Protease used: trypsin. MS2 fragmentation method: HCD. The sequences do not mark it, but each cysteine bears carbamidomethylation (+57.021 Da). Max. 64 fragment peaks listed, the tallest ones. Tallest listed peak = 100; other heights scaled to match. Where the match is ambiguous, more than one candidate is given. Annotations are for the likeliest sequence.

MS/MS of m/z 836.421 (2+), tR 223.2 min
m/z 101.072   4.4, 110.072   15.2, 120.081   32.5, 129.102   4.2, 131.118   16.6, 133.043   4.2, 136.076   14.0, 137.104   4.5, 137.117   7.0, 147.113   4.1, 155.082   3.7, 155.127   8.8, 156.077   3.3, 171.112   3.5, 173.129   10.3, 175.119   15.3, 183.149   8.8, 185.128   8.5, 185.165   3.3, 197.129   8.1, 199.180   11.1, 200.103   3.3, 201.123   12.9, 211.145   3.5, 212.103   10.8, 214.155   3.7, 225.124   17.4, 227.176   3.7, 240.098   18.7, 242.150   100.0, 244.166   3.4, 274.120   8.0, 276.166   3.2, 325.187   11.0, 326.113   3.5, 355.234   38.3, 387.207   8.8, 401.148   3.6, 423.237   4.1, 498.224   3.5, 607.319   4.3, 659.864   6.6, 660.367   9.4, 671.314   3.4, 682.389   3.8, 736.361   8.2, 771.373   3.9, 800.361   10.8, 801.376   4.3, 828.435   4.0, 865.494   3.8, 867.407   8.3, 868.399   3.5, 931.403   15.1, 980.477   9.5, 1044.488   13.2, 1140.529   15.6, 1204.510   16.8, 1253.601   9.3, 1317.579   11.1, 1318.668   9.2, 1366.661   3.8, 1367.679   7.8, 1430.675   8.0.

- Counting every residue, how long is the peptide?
  It has 13 residues.

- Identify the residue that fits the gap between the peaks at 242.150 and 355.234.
  The spacing of 113.084 matches leucine or isoleucine (L/I), whose residue mass is 113.084.

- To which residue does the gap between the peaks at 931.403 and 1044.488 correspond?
  The interval measures 113.085 and matches leucine or isoleucine (L/I), residue mass 113.084.

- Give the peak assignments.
  immonium Q 101.072 | immonium F 120.081 | immonium C(cam) 133.043 | y(1) 175.119 | int LL-CO 199.180 | a(2) 214.155 | b(2)-NH3 225.124 | int LL 227.176 | b(2) 242.150 | int LC 274.120 | y(2) 276.166 | b(3) 355.234 | int LLC 387.207 | y(3) 423.237 | y(5)-CH4SO 607.319 | y(5) 671.314 | y(6)-CH4SO 736.361 | y(12)-NH3²⁺ 771.373 | y(6) 800.361 | y(7)-CH4SO 867.407 | y(7) 931.403 | y(8) 1044.488 | y(9) 1204.510 | y(10)-CH4SO 1253.601 | y(11) 1430.675

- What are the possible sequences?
  IQLLCLMEM(ox)TFTR
Estimated confidence: high
Alternatives: none in contention

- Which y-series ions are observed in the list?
  y1, y2, y3, y5, y6, y7, y8, y9 and y11.